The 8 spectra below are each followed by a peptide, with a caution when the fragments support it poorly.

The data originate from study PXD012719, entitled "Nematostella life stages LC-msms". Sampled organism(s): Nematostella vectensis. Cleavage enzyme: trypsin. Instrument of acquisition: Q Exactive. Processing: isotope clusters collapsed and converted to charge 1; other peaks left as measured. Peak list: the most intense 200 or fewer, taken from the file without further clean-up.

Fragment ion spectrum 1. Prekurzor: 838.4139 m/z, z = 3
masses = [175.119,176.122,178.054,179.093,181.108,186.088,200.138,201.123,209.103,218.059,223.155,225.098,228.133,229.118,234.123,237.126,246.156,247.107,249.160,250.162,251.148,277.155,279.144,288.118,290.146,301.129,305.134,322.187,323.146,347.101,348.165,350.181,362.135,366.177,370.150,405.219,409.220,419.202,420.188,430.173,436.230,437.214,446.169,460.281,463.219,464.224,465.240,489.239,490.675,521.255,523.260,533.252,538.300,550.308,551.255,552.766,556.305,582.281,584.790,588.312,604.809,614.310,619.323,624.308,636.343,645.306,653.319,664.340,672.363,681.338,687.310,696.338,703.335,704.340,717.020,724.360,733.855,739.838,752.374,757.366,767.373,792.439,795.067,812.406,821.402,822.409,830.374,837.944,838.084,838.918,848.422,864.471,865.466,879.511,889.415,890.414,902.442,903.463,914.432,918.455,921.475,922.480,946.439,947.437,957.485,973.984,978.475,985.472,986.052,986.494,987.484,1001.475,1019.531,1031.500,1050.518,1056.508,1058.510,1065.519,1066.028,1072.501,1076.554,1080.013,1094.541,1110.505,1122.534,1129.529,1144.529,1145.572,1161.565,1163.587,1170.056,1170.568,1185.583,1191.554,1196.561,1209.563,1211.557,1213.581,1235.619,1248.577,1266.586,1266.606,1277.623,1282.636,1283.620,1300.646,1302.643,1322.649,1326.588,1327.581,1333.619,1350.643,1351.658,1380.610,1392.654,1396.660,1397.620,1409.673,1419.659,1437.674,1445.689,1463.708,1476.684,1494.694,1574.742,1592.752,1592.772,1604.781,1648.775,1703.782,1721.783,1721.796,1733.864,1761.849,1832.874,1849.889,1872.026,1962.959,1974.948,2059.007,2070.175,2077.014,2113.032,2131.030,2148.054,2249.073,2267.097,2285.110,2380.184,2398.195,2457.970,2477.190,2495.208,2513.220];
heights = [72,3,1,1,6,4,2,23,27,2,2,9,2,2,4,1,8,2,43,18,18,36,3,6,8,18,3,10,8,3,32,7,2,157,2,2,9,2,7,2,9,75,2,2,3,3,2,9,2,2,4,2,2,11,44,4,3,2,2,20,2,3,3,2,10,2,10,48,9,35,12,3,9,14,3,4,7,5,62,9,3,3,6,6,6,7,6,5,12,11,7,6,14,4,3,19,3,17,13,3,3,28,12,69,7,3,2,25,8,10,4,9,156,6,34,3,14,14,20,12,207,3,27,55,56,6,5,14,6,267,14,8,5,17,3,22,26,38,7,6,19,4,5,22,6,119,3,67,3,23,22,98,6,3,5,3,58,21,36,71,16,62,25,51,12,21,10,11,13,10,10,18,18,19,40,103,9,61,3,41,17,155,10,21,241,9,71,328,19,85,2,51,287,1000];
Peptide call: DLHANIKEEYHSGPGLAMLFDR, 75%
Identified fragments: y1 = 175.119 | y2 = 290.146 | y5 = 681.338 | y6 = 752.374 | y7 = 865.466 | y8 = 922.480 | y9 = 1019.531 | y10 = 1076.554 | y11 = 1163.587 | y12 = 1300.646 | y13 = 1463.708 | y14 = 1592.752 | y15 = 1721.796 | y16 = 1849.889 | y17 = 1962.959 | y19 = 2148.054 | y20 = 2285.110 | y21 = 2398.195 | b2 = 229.118 | b3 = 366.177 | b4 = 437.214 | b5 = 551.255 | b6 = 664.340 | b7 = 792.439 | b8 = 921.475 | b9 = 1050.518 | b10 = 1213.581 | b11 = 1350.643 | b12 = 1437.674 | b13 = 1494.694 | b15 = 1648.775 | b16 = 1761.849 | b19 = 2077.014 | b21²⁺ = 1170.056 | y3-NH3 = 420.188 | y11-H2O = 1145.572 | y12-H2O = 1282.636 | y12-NH3 = 1283.620 | y13-H2O = 1445.689 | y15-H2O = 1703.782 | y19-NH3 = 2131.030 | y19-H2O²⁺ = 1065.519 | y20-H2O = 2267.097 | y21-H2O = 2380.184 | b3-H2O = 348.165 | b4-H2O = 419.202 | b8-H2O = 903.463 | b10-NH3 = 1196.561 | b11-NH3 = 1333.619 | b12-H2O = 1419.659 | b13-H2O = 1476.684 | b19-H2O = 2059.007 | a2 = 201.123 | a4 = 409.220 | a5 = 523.260 | a6 = 636.343 | a10 = 1185.583 | a11 = 1322.649 | a12 = 1409.673 | a16 = 1733.864 | parent = 2513.220 | internal-HA-CO = 181.108 | internal-AN = 186.088 | internal-NI-CO = 200.138 | internal-HA = 209.103 | internal-LH-CO = 223.155 | internal-HS = 225.098 | internal-NI = 228.133 | internal-LH = 251.148 | internal-YH = 301.129 | internal-LHA = 322.187 | internal-HAN = 323.146 | internal-EYH = 430.173 | internal-LHAN = 436.230 | y1 13C = 176.122 | y19-H2O²⁺ 13C = 1066.028

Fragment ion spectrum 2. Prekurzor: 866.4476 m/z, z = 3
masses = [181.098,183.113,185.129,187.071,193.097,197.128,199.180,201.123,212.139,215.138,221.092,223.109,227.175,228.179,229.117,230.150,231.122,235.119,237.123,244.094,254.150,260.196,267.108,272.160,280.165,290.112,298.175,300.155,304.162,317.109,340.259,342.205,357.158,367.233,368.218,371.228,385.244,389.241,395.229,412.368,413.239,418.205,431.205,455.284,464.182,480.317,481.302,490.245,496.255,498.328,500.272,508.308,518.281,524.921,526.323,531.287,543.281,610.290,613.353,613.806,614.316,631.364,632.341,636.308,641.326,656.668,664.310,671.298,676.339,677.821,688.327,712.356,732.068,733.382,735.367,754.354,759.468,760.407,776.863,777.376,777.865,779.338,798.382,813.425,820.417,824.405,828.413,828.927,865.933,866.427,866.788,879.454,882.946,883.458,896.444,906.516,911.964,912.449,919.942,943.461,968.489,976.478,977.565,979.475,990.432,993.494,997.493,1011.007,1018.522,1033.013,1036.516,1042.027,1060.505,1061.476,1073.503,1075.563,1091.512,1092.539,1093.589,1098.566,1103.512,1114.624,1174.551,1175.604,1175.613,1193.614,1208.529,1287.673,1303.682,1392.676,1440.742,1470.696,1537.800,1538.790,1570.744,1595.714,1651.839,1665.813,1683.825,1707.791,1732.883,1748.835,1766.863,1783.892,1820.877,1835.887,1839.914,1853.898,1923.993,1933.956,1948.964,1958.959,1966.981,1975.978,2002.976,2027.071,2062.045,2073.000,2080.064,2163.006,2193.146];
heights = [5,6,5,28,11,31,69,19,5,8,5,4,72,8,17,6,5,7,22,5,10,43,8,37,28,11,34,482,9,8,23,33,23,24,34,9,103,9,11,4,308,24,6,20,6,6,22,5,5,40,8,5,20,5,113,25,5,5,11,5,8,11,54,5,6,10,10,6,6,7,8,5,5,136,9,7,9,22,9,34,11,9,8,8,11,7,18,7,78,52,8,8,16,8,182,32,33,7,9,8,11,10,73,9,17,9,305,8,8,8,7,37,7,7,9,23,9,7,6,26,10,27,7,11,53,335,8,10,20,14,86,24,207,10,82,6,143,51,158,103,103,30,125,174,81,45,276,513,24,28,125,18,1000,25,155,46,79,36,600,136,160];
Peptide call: ADLLIISDNPH(cam)QMDAFKLEEIK, 25%; or ADLLIISDNPHQM(cam)DAFKLEEIK, 10%
Identified fragments (best match): y2 = 260.196 | y3 = 389.241 | y4 = 518.281 | y5 = 631.364 | y6 = 759.468 | y8 = 977.565 | y17²⁺ = 1036.516 | b2 = 187.071 | b3 = 300.155 | b4 = 413.239 | b5 = 526.323 | b16²⁺ = 919.942 | b17 = 1966.981 | b18 = 2080.064 | y3-H2O = 371.228 | y4-H2O = 500.272 | y5-H2O = 613.353 | y9-NH3 = 1075.563 | y15-H2O = 1853.898 | b4-H2O = 395.229 | b5-H2O = 508.308 | b16-H2O = 1820.877 | b17-H2O = 1948.964 | b18-H2O = 2062.045 | a3 = 272.160 | a4 = 385.244 | a5 = 498.328 | internal-IS-H2O = 183.113 | internal-LL-CO = 199.180 | internal-IS = 201.123 | internal-LL = 227.175 | internal-DL = 229.117 | internal-SDN = 317.109 | internal-LLI = 340.259 | internal-DLL = 342.205 | internal-DLLI = 455.284 | internal-LL 13C = 228.179

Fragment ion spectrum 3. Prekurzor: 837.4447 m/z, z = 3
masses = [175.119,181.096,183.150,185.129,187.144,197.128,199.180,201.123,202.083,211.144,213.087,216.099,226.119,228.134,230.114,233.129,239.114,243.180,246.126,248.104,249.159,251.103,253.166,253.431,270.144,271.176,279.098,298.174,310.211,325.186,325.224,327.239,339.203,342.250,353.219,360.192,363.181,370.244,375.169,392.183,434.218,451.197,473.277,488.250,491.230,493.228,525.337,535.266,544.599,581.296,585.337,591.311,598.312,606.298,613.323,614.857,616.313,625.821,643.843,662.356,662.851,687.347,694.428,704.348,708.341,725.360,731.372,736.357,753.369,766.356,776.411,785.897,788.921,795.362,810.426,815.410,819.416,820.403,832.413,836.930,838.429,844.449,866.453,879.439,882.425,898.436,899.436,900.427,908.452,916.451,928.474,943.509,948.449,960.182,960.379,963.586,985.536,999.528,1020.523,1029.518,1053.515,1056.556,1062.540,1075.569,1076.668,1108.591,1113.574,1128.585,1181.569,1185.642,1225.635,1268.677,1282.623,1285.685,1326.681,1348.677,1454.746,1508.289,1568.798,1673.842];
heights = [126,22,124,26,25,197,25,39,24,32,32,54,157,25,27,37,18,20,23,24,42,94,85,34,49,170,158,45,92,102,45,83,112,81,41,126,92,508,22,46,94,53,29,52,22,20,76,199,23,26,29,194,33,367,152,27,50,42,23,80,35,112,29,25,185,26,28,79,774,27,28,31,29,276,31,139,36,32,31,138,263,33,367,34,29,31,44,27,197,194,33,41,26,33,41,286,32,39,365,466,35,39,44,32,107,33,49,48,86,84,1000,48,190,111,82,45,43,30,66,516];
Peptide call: (carb)-KVVPVQYQAQTPVYLFATAGMR, 60%; or K(carb)VVPVQYQAQTPVYLFATAGMR, 30%
Identified fragments (best match): y1 = 175.119 | y3 = 363.181 | y4 = 434.218 | y5 = 535.266 | y6 = 606.298 | y7 = 753.369 | y8 = 866.453 | y9 = 1029.518 | y10 = 1128.585 | y11 = 1225.635 | y11²⁺ = 613.323 | y12 = 1326.681 | y13 = 1454.746 | b2 = 271.176 | b3 = 370.244 | b6 = 694.428 | b8 = 985.536 | b11 = 1285.685 | y19-NH3²⁺ = 1062.540 | b2-H2O = 253.166 | b3-NH3 = 353.219 | b6-NH3²⁺ = 339.203 | a2 = 243.180 | a3 = 342.250 | internal-VP = 197.128 | internal-VQ = 228.134 | internal-QT = 230.114 | internal-TPV = 298.174 | internal-PVQ = 325.186 | internal-PVY = 360.192 | internal-PVYL = 473.277 | internal-PVQY = 488.250 | internal-PVQYQA = 687.347

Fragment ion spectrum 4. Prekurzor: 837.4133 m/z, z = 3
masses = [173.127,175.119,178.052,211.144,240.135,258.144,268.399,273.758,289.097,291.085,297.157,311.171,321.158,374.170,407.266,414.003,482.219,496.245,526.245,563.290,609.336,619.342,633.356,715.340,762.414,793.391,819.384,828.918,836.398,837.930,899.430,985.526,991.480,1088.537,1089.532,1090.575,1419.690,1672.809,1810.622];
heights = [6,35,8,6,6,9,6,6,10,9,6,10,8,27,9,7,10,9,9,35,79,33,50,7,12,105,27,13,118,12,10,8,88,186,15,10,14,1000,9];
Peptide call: AVSAASQ(deam)ALSKEEFPPTTEPYQR isolated at M+2, 40%; or AVSAASQALSKEEFPPTTEPYQR isolated at M+3, 20%
Identified fragments (best match): y1 = 175.119 | y4 = 563.290 | y6 = 793.391 | y8 = 991.480 | y8²⁺ = 496.245 | y9 = 1088.537 | b3 = 258.144 | b3-H2O = 240.135 | b4-H2O = 311.171 | internal-EFP = 374.170 | y9 13C = 1089.532

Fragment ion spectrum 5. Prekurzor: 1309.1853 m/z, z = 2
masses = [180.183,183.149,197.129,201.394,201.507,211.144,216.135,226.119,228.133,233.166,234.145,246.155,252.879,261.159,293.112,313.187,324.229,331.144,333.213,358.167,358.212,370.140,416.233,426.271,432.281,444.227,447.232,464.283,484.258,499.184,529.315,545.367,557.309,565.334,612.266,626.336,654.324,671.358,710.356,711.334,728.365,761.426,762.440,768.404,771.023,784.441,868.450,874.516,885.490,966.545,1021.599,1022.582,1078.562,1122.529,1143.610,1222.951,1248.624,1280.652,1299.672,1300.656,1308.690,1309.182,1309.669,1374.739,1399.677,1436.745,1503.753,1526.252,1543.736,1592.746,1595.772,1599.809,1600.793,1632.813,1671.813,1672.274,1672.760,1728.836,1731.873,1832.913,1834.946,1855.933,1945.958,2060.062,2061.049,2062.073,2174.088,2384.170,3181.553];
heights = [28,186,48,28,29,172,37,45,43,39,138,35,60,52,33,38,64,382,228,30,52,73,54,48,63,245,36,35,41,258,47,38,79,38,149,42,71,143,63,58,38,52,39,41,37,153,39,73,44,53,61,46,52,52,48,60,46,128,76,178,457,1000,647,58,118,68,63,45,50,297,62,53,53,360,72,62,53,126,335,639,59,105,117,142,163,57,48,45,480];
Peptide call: MAQLLNLTVEESEHFLSELVVSK isolated at M+1, 99%
Modified residues: none
Identified fragments: y2 = 234.145 | y3 = 333.213 | y4 = 432.281 | y5 = 545.367 | y7 = 761.426 | y8 = 874.516 | y9 = 1021.599 | y12 = 1374.739 | y13 = 1503.753 | y14 = 1632.813 | y15 = 1731.873 | y16 = 1832.913 | y18 = 2060.062 | y20²⁺ = 1143.610 | b3 = 331.144 | b4 = 444.227 | b5 = 557.309 | b6 = 671.358 | b7 = 784.441 | b8 = 885.490 | b14 = 1595.772 | b16 = 1855.933 | y2-H2O = 216.135 | y19-NH3²⁺ = 1078.562 | b6-NH3 = 654.324 | b8-NH3 = 868.450 | b9-H2O = 966.545 | a4 = 416.233 | a5 = 529.315 | parent-H2O²⁺ = 1299.672 | parent²⁺ = 1308.690 | internal-LN = 228.133 | internal-FL-CO = 233.166 | internal-FL = 261.159 | internal-AQL = 313.187 | internal-AQLL = 426.271 | parent²⁺ 13C = 1309.182 | y18 13C = 2061.049

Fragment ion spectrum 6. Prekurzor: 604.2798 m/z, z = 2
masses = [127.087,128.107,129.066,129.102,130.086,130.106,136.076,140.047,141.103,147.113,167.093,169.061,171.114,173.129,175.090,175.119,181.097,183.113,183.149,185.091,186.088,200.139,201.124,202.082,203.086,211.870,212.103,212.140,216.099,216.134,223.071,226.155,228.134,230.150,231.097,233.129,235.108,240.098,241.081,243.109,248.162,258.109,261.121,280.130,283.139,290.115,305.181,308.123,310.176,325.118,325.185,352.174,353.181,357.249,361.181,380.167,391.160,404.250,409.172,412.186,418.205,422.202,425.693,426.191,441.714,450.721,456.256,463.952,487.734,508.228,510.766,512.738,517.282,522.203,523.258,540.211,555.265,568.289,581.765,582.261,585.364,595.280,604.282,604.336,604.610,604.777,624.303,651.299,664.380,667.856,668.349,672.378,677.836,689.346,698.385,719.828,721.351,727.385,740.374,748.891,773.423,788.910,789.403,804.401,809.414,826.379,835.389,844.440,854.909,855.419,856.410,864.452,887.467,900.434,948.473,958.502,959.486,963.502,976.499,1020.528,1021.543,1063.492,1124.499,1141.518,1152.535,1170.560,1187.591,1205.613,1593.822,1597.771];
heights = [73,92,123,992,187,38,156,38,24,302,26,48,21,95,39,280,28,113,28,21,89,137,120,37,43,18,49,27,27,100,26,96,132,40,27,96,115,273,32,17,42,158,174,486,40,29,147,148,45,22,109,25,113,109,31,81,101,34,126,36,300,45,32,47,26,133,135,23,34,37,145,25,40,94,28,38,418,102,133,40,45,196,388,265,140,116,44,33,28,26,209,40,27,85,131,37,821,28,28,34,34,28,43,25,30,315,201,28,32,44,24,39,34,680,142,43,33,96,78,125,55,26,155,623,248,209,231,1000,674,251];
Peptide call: (cam)-SYTMLHGADR, 50%
Identified fragments: y1 = 175.119 | y3 = 361.181 | y4 = 418.205 | y5 = 555.265 | y6 = 668.349 | y8 = 900.434 | y8²⁺ = 450.721 | y9 = 1063.492 | b2 = 308.123 | b3 = 409.172 | b4 = 540.211 | y8-H2O²⁺ = 441.714 | b2-H2O = 290.115 | b3-H2O = 391.160 | b4-H2O = 522.203 | a2 = 280.130 | parent-H2O²⁺ = 595.280 | parent²⁺ = 604.282 | Imm-Y = 136.076

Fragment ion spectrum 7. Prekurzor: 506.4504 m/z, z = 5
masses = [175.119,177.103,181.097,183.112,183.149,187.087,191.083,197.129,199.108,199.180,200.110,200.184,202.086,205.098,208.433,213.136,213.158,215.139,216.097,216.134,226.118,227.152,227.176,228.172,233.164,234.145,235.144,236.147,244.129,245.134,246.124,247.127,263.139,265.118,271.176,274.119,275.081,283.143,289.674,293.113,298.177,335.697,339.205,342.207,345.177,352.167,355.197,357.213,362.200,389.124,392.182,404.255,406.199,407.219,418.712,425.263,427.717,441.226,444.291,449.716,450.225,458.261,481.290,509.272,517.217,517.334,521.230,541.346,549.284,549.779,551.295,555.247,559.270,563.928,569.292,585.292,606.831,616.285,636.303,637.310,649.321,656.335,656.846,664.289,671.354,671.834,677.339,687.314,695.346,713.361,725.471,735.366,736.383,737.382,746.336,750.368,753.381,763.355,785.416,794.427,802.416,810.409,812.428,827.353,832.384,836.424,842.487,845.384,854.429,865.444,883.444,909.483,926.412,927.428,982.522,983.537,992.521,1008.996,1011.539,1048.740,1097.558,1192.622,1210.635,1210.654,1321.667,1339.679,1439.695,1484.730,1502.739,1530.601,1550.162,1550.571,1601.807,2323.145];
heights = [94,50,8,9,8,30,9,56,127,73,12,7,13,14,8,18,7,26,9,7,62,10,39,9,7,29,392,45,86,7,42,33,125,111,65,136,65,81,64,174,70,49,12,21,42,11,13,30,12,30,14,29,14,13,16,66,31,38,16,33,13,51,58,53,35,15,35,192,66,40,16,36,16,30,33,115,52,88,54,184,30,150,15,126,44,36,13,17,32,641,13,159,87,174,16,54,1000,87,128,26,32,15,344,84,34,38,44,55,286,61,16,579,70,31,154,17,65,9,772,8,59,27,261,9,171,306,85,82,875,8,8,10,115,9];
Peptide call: VKNC(cam)GGFYVYELDKTPAC(cam)HLR isolated at M+1, 99%
Modified residues: carbamidomethylation on C4 and carbamidomethylation on C18
Identified fragments: y1 = 175.119 | y3 = 425.263 | y3²⁺ = 213.136 | y4 = 585.292 | y5 = 656.335 | y6 = 753.381 | y7 = 854.429 | y7²⁺ = 427.717 | y8 = 982.522 | y9 = 1097.558 | y9²⁺ = 549.284 | y10 = 1210.635 | y11 = 1339.679 | y12 = 1502.739 | y13 = 1601.807 | b2 = 228.172 | b5 = 559.270 | b6 = 616.285 | b7 = 763.355 | b8 = 926.412 | y2-NH3 = 271.176 | y7-H2O = 836.424 | y7-H2O²⁺ = 418.712 | y10-H2O = 1192.622 | y11-H2O = 1321.667 | y12-H2O = 1484.730 | b7-NH3 = 746.336 | internal-C(cam)GG = 275.081 | internal-DKT = 345.177 | internal-LDK = 357.213 | internal-NC(cam)GG = 389.124 | internal-VYE = 392.182 | internal-YEL = 406.199 | internal-LDKT = 458.261 | internal-YVYE = 555.247

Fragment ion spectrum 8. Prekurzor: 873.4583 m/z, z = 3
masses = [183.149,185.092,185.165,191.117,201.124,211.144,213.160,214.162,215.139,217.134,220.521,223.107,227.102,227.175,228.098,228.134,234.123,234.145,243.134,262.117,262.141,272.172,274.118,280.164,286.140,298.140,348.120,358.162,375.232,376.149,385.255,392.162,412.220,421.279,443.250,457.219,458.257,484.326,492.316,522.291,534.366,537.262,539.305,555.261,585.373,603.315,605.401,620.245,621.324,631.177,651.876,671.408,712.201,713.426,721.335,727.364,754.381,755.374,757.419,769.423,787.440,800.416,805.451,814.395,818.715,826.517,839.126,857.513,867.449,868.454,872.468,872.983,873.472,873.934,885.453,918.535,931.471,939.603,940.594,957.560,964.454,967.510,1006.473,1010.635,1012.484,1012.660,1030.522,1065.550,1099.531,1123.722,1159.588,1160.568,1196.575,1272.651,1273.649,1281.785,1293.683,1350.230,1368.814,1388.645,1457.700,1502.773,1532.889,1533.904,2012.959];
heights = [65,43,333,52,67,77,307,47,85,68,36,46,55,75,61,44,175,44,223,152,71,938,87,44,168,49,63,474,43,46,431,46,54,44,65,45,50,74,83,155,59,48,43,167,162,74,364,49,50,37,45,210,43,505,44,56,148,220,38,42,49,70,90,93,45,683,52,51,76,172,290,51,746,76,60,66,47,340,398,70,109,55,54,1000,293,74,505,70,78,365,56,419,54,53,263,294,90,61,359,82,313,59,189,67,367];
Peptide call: APPILLPPGTMAPFNSQNTFFLDK isolated at M+2, 50%
Identified fragments: y2 = 262.141 | y4 = 522.291 | y9 = 1099.531 | y12 = 1457.700 | y18²⁺ = 1006.473 | b5 = 492.316 | b6 = 605.401 | b10 = 957.560 | y10-NH3 = 1196.575